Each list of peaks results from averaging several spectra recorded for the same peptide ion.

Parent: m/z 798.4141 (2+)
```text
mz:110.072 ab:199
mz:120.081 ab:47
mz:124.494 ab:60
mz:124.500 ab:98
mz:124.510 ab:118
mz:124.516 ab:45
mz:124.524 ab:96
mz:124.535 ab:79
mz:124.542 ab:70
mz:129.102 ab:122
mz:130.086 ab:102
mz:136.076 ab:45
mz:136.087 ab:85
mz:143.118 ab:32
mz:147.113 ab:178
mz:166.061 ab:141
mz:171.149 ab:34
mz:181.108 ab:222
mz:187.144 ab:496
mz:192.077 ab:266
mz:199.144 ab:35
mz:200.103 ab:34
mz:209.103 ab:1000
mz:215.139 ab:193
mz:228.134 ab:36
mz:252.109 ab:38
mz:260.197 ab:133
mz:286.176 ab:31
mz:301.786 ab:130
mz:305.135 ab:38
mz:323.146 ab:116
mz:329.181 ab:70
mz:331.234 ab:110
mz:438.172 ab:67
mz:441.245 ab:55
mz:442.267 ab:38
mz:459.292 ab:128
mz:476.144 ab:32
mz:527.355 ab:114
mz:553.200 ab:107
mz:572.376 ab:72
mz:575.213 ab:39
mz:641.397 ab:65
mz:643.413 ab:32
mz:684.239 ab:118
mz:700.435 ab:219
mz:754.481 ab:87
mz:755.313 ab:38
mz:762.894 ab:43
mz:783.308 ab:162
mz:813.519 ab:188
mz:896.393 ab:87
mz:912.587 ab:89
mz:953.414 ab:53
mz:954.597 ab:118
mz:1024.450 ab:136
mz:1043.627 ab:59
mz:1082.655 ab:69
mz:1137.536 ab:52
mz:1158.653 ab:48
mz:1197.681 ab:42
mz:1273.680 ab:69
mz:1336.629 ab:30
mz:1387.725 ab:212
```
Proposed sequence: AHNDDMVIGAIQAIK [almost certain, 99%]
Molecular formula: C68H114N20O22S
Theoretical neutral mass: 1594.8137 Da
Intensity explained: 61%
Cleavages seen: 14 of 14
Organism: Escherichia coli
Fragment ions:
209.103  b2
181.108  a2
700.435  y7
1387.725  y13
110.072  imm. H
813.519  y8
147.113  y1
783.308  b7
1024.450  b10
260.197  y2
459.292  y4
129.102  y1-H2O
684.239  b6
323.146  b3
331.234  y3
553.200  b5
130.086  y1-NH3
912.587  y9
896.393  b8
572.376  y5
1273.680  y12
438.172  b4
1043.627  y10
953.414  b9
1137.536  b11
1158.653  y11
762.894  y14++
305.135  b3-H2O
755.313  a7
442.267  y4-NH3
252.109  internal-HN
200.103  internal-QA
476.144  internal-NDDM
643.413  y6
1336.629  b13

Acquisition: Taxon: Escherichia coli. MS2 fragmentation method: HCD.